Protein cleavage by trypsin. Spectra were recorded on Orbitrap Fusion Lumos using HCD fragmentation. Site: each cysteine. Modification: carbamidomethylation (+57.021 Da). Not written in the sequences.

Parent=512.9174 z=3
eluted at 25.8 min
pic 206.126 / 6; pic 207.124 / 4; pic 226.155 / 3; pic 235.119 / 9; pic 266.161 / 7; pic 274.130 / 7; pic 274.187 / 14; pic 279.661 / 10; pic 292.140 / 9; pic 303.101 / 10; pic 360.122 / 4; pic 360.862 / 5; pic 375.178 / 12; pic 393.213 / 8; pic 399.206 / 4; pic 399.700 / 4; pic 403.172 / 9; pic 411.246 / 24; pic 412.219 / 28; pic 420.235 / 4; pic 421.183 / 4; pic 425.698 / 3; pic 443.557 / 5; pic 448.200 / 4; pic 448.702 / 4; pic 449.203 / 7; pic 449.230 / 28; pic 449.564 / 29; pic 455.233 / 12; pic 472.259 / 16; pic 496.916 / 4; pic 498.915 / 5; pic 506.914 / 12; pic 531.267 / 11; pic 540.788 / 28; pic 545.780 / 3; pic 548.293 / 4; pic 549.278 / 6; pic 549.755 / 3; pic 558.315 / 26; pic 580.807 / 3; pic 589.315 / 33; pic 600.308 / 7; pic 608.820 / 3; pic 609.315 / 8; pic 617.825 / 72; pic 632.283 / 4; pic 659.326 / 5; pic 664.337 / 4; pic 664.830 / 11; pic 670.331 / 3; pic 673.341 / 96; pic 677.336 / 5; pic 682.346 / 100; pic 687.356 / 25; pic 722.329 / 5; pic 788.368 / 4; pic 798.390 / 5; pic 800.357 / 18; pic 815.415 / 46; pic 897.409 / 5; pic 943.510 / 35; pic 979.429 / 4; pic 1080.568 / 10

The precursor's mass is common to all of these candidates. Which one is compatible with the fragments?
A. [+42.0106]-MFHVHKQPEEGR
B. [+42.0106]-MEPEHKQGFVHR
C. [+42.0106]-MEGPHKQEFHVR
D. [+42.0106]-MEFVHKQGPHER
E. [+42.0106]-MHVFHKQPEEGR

Option C. Matches among the b and y ions: 2 for A, 8 for B, 20 for C, 3 for D and 1 for E.

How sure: 99%
Annotated peaks: y11++ 682.346, y11-H2O++ 673.341, y10++ 617.825, y6 815.415, y7 943.510, y9++ 589.315, y8++ 540.788, y10+++ 412.219, y4 558.315, y5 687.356, y3 411.246, y7++ 472.259, y2 274.187, y11+++ 455.233, parent-H2O+++ 506.914, b2 303.101, y4++ 279.661, y8 1080.568, internal GPH 292.140, internal PH 235.119, y9+++ 393.213, y10-NH3++ 609.315, internal HK 266.161, y3++ 206.126, b6 722.329, y6-NH3 798.390, y6-NH3++ 399.700, internal PH-CO 207.124, internal GPHK 420.235, internal EGPH 421.183, b3 360.122, y6-H2O++ 399.206, b8 979.429, b10++ 632.283, b7++ 425.698, y10-H2O++ 608.820, y5-NH3 670.331, y9-NH3++ 580.807